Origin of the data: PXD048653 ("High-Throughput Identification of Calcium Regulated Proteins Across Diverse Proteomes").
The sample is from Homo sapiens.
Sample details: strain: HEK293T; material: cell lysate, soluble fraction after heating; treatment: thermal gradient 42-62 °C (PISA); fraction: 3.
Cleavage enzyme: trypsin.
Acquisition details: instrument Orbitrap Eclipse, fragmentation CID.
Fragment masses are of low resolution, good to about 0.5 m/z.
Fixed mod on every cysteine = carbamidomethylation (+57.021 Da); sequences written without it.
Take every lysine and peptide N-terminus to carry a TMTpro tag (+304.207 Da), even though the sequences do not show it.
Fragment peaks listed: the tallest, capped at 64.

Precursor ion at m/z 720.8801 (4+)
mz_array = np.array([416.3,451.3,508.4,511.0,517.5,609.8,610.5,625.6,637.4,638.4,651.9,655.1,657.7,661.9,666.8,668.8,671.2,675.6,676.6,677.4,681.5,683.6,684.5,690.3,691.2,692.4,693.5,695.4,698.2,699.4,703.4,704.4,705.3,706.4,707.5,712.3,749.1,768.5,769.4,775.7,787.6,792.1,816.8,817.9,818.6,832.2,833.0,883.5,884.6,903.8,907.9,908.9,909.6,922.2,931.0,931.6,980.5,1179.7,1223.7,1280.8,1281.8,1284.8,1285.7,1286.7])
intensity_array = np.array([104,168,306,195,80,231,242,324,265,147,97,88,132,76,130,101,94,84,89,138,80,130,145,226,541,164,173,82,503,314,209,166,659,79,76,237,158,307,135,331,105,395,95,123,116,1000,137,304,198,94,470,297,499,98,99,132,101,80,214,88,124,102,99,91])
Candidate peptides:
1) YSKFDENGLPTHDMEGK, 0.99
Chemical formula: C109[13C]21H201N25[15N]6O39S | Calculated mass: 2879.4945 Da | Share of listed intensity explained: 42% | Backbone bonds with an ion: 9 of 16 | Protein match: Cysteine--tRNA ligase, cytoplasmic (CARS1, P49589) | Protein positions: 698-714 | Observed mass: 2879.491 Da
Fragment ions: 451.3 [y1] | 508.4 [y2] | 511.0 [y6^2] | 609.8 [y8^2] | 625.6 [b5^2] | 637.4 [y3] | 638.4 [y3 isotope] | 666.8 [y9^2 or b12^3] | 705.3 [b13^3] | 768.5 [y4] | 769.4 [y4 isotope] | 775.7 [b8^2] | 792.1 [b15^3] | 816.8 [y12^2] | 832.2 [b9^2] | 883.5 [y5] | 884.6 [y5 isotope] | 922.2 [b11-H2O^2] | 931.0 [b11^2]